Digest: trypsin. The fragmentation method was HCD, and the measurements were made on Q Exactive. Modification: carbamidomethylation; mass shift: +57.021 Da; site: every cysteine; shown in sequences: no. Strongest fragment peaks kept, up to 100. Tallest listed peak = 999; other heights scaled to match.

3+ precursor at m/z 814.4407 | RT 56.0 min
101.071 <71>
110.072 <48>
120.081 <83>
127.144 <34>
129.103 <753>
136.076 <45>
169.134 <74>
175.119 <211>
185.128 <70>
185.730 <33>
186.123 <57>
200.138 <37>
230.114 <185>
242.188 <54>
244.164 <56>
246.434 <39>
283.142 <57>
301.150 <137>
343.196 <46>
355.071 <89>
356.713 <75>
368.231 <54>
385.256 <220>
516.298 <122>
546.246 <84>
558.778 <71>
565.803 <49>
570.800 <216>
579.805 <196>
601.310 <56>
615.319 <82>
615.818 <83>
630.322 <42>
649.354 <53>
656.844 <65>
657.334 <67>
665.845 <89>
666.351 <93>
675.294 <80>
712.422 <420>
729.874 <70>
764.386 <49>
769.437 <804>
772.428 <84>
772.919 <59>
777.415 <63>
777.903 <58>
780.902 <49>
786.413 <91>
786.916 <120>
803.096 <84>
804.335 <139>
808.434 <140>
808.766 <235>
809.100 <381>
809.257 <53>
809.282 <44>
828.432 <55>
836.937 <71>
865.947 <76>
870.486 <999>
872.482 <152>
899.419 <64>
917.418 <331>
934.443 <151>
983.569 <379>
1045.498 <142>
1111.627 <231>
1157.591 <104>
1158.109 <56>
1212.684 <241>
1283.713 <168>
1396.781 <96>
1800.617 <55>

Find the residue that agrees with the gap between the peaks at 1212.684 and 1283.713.
The step is 71.029; alanine (A) has residue mass 71.037 and matches it.

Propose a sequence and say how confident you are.
KGDSSAEELKLATQLTGPVMPIR
Confidence: very strong

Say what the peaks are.
101.071: immonium Q
175.119: y1
185.128: internal LA
186.123: b2
230.114: internal TQ
242.188: internal LK
283.142: b3-H2O
301.150: b3
343.196: internal TQL
356.713: y6 2+
368.231: y3-NH3
385.256: y3
516.298: y4
546.246: b6
570.800: b11-H2O 2+
579.805: b11 2+
615.319: b12 2+
615.818: b12 2+ 13C
656.844: b13-H2O 2+
657.334: b13-NH3 2+
665.845: b13 2+
666.351: b13 2+ 13C
675.294: b7
712.422: y6
729.874: b14 2+
769.437: y7
777.415: b15-H2O 2+
777.903: b15-NH3 2+
786.413: b15 2+
786.916: b15 2+ 13C
804.335: b8
808.434: prec-H2O 3+
808.766: prec-NH3 3+
809.100: prec-NH3 3+ 13C
828.432: b16-NH3 2+
836.937: b16 2+
870.486: y8
917.418: b9
983.569: y9
1111.627: y10
1212.684: y11
1283.713: y12
1396.781: y13

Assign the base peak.
m/z 870.486, ion y8, the last 8 residues (TGPVMPIR), charge 1+.